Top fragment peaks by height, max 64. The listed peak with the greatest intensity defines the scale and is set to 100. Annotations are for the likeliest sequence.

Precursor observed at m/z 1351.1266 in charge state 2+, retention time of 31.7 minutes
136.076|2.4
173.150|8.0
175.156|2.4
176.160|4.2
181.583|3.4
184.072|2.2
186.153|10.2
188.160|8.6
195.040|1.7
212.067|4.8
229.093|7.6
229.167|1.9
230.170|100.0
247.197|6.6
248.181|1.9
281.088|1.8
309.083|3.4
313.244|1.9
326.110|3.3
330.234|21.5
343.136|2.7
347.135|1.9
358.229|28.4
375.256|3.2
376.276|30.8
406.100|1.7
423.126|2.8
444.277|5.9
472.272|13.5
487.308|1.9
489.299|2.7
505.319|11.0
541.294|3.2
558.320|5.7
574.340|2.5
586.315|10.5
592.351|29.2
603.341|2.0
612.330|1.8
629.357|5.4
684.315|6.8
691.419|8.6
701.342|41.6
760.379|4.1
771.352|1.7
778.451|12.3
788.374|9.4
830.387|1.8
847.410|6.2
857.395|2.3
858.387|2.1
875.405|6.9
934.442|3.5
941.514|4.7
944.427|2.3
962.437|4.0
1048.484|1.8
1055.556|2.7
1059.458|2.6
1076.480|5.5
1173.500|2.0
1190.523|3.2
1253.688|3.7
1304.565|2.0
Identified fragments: {"y1": 376.276, "y2": 505.319, "y3": 592.351, "y4": 691.419, "y5": 778.451, "y6": 941.514, "y7": 1055.556, "b1": 358.229, "b2": 472.272, "b3": 586.315, "b4": 701.342, "b5": 788.374, "b6": 875.405, "b7": 962.437, "b8": 1076.480, "b9": 1190.523, "b10": 1304.565, "y2-18": 487.308, "y3-18": 574.340, "b4-17": 684.315, "b5-17": 771.352, "b6-18": 857.395, "b6-17": 858.387, "b7-18": 944.427, "b8-17": 1059.458, "b9-17": 1173.500, "a1": 330.234, "a2": 444.277, "a3": 558.320, "a5": 760.379, "a6": 847.410, "a7": 934.442, "a8": 1048.484, "int NN": 229.093, "int NNN": 343.136, "imm. Y": 136.076, "tag ion": 230.170}
Suggested sequence: (+229.16)-QNNDSSSNNNNNNNYSVSEK(+229.16)
Confidence: near certain
Close rivals: none found
Modifications: a TMT 6/10/11-plex tag on the N-terminus and a TMT 6/10/11-plex tag on K20
Error: +0.3 ppm
Intensity explained: 81%
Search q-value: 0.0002
From protein: RNA helicase (PF3D7_1459000, Q8IKP1)
Precursor neutral mass: 2700.239 Da
Residues the ladder does not order: none

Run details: Sample origin: Plasmodium falciparum 3D7. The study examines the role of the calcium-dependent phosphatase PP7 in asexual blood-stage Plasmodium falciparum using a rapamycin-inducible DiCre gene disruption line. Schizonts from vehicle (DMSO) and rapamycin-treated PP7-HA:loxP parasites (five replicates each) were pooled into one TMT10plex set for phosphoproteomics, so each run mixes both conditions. The peptides come from proteins digested with trypsin. Recorded with HCD fragmentation (instrument: Orbitrap Eclipse).